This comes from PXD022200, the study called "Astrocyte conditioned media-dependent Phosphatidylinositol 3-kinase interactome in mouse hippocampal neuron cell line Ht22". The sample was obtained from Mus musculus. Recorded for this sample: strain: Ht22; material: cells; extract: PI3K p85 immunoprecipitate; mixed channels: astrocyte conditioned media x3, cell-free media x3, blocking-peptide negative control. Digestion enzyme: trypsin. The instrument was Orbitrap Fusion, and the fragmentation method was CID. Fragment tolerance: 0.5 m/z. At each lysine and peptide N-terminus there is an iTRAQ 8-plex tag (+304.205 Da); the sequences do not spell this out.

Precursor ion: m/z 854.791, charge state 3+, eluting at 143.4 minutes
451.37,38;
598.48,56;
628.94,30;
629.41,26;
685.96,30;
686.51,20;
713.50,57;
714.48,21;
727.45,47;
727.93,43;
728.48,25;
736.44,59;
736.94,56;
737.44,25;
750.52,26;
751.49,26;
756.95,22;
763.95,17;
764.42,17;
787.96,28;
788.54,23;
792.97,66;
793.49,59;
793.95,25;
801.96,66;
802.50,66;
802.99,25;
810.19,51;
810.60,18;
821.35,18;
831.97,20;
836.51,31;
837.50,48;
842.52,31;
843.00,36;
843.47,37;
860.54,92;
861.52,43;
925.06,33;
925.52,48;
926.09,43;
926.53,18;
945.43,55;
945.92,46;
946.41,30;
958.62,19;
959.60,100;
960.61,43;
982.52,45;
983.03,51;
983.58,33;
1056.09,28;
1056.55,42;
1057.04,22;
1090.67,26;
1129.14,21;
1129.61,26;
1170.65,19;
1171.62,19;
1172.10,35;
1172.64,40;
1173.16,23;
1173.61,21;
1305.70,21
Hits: {"VHYPVAWVNTMVFDFK selected as M+1": "45%", "VHYPVAWVN[Deamidated]TMVFDFK": "25%"}
Peak annotations for the leading candidate:
y1 451.37
y2 598.48
y3 713.50
y4 860.54
y5 959.60
y6 1090.67
y8 1305.70
b8^2 628.94
b9^2 685.96
b10^2 736.44
b11^2 801.96
b13^2 925.06
b14^2 982.52
b15^2 1056.09
y3 M+1 714.48
y4 M+1 861.52
y5 M+1 960.61